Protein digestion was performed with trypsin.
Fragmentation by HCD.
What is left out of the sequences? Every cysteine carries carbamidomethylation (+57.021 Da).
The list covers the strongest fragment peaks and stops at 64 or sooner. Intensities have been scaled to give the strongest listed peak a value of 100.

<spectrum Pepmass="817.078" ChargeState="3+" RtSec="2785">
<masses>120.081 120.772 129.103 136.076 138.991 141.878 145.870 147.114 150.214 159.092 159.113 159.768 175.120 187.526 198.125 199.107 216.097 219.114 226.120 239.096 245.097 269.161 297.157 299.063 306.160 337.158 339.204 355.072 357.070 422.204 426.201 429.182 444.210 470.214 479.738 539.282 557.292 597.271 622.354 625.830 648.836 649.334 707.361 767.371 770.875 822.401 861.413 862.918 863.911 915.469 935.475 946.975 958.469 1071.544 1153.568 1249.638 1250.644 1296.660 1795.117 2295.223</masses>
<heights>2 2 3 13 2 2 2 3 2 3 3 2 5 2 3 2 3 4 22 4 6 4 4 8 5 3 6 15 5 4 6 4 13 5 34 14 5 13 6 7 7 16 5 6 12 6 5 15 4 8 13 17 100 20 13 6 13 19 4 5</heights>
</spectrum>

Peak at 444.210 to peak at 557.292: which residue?
Difference 113.082, in line with leucine or isoleucine (L/I) (residue mass 113.084).

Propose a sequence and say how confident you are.
AGSVELPAPSPM[Oxidation]PQLPPDTLEMR
Confidence: 0.99
Also possible: -

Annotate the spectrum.
y8 at 958.469, y8²⁺ at 479.738, int. PQ at 226.120, y9 at 1071.544, y11 at 1296.660, y17²⁺ at 946.975, y5 at 649.334, y15²⁺ at 862.918, b6-H2O at 539.282, b12 at 1153.568, int. PAPSPM[Oxidation] at 597.271, b5 at 444.210, y13²⁺ at 770.875, y11²⁺ at 648.836, b5-H2O at 426.201, int. PQL at 339.204, int. PM[Oxidation] at 245.097, y2 at 306.160, y7 at 861.413, b6 at 557.292, y1 at 175.120, b8-H2O at 707.361, b4-H2O at 297.157, y7-H2O²⁺ at 422.204, int. PSPM[Oxidation] at 429.182, b3 at 216.097, int. PQ-CO at 198.125